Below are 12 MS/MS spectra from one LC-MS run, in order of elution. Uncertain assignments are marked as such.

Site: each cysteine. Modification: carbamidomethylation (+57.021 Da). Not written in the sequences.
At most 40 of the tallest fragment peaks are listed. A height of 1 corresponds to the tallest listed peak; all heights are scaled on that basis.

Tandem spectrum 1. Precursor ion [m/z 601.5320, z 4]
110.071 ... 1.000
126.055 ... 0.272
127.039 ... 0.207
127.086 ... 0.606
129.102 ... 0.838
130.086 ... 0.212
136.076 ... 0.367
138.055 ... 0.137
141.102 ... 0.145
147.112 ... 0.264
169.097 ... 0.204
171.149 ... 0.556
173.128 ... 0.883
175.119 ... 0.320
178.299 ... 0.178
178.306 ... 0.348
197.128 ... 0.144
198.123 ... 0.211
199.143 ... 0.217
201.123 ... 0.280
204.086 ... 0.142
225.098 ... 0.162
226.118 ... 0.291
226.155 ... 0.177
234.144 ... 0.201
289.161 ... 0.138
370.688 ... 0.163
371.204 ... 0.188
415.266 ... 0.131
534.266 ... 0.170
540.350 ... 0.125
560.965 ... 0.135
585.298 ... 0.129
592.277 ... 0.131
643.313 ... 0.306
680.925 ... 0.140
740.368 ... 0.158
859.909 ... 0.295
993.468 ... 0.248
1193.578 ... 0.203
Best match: unassigned

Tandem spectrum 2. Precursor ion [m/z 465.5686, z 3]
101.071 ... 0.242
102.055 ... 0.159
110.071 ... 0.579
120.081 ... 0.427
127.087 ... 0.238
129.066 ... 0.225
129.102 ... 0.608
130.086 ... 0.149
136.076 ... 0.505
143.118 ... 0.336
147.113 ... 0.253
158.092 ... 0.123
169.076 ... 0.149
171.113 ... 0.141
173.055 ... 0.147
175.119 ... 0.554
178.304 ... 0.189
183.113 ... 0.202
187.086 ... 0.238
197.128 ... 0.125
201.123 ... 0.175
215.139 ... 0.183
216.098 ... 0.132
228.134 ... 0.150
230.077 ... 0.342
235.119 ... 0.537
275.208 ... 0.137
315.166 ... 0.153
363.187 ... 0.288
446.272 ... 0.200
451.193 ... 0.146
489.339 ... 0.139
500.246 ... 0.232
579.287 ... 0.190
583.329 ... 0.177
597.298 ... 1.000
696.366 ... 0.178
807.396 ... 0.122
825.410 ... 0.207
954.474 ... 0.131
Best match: GAVDGGIEVPHSEK, probability 99%
Peak annotations: y1 = 147.113, y3 = 363.187, y4 = 500.246, y5 = 597.298, y6 = 696.366, y7 = 825.410, b2 = 129.066, b3 = 228.134, y1-H2O = 129.102, y1-NH3 = 130.086, y5-H2O = 579.287, y7-H2O = 807.396, a2 = 101.071, int DGG = 230.077, int PHSE = 451.193, imm(E) = 102.055, imm(H) = 110.071

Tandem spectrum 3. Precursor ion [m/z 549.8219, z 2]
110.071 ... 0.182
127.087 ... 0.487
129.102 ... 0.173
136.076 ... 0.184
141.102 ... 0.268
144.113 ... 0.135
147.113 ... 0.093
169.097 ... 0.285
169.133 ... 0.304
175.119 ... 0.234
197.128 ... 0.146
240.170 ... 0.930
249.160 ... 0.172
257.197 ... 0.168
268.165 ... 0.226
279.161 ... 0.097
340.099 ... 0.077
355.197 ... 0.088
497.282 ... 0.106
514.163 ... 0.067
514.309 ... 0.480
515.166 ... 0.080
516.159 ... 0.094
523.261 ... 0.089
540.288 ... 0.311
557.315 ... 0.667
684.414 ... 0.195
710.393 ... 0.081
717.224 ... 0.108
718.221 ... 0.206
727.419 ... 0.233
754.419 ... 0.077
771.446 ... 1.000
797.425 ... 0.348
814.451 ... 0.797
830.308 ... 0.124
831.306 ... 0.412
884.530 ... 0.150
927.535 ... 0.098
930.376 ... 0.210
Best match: KPEGVSVARR, probability 45% / something unlisted, probability 55%
Peak annotations: y1 = 175.119, b3 = 355.197, y7-NH3 = 727.419

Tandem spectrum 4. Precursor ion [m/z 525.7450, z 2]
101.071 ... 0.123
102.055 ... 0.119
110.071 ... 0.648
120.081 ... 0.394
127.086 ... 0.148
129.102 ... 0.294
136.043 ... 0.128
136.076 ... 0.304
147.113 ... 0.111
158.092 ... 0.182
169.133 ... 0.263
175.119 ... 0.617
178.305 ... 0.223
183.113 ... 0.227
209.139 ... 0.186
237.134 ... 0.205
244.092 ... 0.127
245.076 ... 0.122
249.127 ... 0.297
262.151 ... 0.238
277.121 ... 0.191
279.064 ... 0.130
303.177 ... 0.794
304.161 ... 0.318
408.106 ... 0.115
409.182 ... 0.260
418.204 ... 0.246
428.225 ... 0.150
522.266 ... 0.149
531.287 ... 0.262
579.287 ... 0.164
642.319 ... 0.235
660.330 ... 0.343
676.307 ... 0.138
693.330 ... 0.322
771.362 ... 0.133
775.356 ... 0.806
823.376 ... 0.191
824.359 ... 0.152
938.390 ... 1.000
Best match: VEENAEFGR, probability 60% / something unlisted, probability 40%
Peak annotations: y1 = 175.119, y5 = 579.287, y6 = 693.330, y1-NH3 = 158.092, y6-NH3 = 676.307, imm(E) = 102.055, imm(F) = 120.081

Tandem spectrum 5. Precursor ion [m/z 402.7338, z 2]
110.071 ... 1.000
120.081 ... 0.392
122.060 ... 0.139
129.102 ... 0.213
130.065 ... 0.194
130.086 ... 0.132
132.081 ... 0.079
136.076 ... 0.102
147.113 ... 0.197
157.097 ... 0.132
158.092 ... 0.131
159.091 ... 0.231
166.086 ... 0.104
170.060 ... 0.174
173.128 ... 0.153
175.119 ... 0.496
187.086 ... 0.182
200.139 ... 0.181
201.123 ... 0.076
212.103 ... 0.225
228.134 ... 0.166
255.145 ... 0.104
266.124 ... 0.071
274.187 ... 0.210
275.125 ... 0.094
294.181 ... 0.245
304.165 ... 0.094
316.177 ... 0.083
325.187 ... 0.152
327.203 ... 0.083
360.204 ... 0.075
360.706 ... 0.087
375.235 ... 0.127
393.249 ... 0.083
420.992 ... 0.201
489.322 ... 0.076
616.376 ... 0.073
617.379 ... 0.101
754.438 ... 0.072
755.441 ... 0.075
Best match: no reliable match

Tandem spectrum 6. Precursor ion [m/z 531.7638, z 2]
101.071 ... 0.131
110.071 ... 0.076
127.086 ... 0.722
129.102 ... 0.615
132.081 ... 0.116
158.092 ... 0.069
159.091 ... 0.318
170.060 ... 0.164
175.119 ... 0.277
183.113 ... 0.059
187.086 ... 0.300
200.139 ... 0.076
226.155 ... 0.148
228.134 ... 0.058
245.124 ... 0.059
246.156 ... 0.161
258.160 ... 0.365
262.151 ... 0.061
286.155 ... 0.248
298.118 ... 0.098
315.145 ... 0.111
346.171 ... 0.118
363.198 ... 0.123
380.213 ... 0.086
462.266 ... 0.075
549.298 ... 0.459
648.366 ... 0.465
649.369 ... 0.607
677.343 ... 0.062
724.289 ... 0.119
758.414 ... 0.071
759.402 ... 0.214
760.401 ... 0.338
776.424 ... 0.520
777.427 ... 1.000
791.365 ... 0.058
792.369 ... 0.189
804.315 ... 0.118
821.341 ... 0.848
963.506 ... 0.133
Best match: not identified

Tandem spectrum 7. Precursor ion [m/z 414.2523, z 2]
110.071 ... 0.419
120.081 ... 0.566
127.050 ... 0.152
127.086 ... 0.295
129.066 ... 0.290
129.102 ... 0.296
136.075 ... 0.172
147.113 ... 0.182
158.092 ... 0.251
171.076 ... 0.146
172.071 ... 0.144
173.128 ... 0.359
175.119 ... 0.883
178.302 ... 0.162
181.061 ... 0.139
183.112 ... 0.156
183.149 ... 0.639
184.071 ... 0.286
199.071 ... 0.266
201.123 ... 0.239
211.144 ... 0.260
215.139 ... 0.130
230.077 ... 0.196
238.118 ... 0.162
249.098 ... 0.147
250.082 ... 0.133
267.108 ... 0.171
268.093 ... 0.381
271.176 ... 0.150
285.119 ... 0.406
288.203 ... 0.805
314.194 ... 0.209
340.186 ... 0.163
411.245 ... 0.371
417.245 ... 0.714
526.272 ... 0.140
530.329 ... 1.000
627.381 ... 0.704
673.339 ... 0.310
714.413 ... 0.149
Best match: LSPIELR, probability 98%
Peak annotations: y1 = 175.119, y2 = 288.203, y3 = 417.245, y4 = 530.329, y5 = 627.381, y5++ = 314.194, y6 = 714.413, b2 = 201.123, y1-NH3 = 158.092, y2-NH3 = 271.176, b2-H2O = 183.112, a2 = 173.128, int PI-CO = 183.149, int PI = 211.144, int PIE = 340.186

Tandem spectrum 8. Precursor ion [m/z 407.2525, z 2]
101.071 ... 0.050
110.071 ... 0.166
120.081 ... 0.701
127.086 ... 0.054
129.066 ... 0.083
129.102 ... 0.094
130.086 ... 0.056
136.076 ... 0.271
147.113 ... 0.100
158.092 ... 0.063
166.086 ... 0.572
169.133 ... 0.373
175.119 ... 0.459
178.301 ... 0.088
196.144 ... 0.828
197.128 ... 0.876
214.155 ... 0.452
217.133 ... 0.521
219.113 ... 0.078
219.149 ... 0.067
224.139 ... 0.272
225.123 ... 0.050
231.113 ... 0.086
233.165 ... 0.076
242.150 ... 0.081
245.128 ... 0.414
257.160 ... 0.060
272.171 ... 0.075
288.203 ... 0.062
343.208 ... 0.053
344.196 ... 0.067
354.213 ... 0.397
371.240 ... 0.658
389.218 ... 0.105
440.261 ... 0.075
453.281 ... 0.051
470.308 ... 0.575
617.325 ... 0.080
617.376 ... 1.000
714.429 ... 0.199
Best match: VPFVPVR, probability 85% / something unlisted, probability 15%
Peak annotations: y1 = 175.119, y3 = 371.240, y4 = 470.308, y5 = 617.376, y6 = 714.429, b2 = 197.128, b3 = 344.196, y1-NH3 = 158.092, y2-NH3 = 257.160, y3-NH3 = 354.213, y4-NH3 = 453.281, a2 = 169.133, int PF-CO = 217.133, int PF = 245.128, imm(F) = 120.081

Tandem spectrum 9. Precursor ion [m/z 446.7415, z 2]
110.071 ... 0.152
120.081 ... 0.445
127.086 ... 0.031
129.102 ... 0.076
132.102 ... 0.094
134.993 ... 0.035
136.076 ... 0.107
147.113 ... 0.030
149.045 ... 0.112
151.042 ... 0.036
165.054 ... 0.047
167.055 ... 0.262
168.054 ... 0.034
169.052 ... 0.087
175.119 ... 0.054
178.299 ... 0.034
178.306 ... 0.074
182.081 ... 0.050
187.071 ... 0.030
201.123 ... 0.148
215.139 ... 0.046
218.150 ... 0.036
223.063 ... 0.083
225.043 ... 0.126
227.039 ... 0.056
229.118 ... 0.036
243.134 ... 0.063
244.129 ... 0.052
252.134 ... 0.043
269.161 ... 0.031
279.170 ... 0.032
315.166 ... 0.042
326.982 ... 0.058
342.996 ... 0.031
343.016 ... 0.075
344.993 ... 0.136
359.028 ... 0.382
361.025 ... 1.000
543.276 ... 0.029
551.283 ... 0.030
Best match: DLLFGEAK, probability 55% / something unlisted, probability 45%
Peak annotations: y1 = 147.113, y2 = 218.150, y5 = 551.283, b2 = 229.118, y1-H2O = 129.102, a2 = 201.123, imm(F) = 120.081

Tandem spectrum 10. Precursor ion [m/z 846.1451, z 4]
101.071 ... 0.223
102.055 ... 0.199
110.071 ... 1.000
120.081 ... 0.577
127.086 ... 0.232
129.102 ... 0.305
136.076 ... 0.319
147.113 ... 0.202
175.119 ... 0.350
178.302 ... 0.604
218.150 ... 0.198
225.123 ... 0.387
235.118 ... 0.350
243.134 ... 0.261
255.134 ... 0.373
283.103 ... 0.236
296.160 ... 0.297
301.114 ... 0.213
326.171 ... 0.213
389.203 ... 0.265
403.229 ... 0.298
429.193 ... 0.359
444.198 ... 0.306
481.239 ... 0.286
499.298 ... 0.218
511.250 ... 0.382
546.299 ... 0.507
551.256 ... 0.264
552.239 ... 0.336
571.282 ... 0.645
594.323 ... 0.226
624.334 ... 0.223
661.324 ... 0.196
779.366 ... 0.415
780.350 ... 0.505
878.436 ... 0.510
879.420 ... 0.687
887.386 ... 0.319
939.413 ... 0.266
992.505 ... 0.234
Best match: unidentified

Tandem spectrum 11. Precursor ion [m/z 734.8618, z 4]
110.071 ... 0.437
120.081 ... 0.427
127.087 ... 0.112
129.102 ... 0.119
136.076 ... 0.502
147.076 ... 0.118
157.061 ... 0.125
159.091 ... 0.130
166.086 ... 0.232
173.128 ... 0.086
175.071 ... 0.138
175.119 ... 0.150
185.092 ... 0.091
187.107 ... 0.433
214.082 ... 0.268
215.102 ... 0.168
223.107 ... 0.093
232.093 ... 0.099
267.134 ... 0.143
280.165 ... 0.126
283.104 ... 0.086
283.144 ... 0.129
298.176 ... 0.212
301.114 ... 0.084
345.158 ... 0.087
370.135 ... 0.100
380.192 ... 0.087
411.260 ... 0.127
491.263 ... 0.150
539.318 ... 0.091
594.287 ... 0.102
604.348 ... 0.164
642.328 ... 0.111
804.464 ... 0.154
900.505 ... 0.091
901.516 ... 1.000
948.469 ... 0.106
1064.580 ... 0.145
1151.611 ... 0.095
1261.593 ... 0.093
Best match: none found

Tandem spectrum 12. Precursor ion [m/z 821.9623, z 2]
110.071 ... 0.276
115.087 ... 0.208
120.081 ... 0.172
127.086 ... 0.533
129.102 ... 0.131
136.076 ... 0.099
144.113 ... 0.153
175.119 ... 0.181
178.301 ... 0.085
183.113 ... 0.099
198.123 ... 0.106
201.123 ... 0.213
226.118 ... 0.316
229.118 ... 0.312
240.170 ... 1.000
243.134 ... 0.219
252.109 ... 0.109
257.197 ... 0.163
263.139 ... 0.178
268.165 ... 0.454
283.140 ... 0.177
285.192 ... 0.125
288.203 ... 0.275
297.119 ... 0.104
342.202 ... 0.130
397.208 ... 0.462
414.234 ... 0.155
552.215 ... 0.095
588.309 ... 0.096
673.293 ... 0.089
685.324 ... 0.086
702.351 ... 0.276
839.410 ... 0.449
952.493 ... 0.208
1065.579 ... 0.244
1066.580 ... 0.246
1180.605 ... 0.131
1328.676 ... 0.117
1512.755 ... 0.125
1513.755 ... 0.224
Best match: not identified

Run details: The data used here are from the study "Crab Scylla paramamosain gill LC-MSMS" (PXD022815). Material from Scylla paramamosain was analysed. Protein cleavage by trypsin. Fragmentation was carried out by HCD, with Orbitrap Fusion Lumos as the instrument.